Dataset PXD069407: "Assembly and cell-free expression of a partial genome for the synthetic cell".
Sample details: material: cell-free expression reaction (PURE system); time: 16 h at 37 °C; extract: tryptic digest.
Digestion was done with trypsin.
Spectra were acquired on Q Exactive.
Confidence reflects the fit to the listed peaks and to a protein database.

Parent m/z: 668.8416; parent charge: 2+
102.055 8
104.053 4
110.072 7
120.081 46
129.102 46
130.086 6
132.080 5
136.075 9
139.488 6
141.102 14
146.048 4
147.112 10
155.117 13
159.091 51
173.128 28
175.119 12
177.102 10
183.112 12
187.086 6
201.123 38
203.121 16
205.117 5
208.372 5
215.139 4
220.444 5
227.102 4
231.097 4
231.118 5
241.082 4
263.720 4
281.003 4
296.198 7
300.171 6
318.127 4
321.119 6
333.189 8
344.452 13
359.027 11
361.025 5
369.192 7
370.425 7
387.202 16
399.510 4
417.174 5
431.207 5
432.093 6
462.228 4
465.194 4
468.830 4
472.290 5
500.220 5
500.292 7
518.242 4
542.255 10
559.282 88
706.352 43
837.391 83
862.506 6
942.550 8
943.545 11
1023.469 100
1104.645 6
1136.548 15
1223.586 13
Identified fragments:
175.119	y(1) +R
333.189	y(3) +GT
462.228	y(4) +E
559.282	y(5) +P
706.352	y(6) +F
837.391	y(7) +M
1023.469	y(8) +W
1136.548	y(9) +I
1223.586	y(10) +S
201.123	b(2) +IS
500.292	b(4) +IW
542.255	y(5)-NH3
183.112	b(2)-H2O
296.198	b(3)-H2O
173.128	a(2)
472.290	a(4)
227.102	int. PE
300.171	int. IW
318.127	int. WM
369.192	int. SIW-H2O
387.202	int. SIW
431.207	int. IWM
465.194	int. WMF
518.242	int. SIWM
102.055	E immonium
104.053	M immonium
120.081	F immonium
159.091	W immonium
Proposed peptides:
1. ISIWMFPEGTR [99%]
Monoisotopic mass: 1335.6645 Da
Error: +3.1 ppm
Matched intensity: 69%
Backbone bonds with an ion: 9 of 10
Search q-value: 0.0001
From protein: 1-acyl-sn-glycerol-3-phosphate acyltransferase (plsC, P26647)
Residues: 140-150
Observed mass: 1335.669 Da
Order not shown by the fragments: G9-T10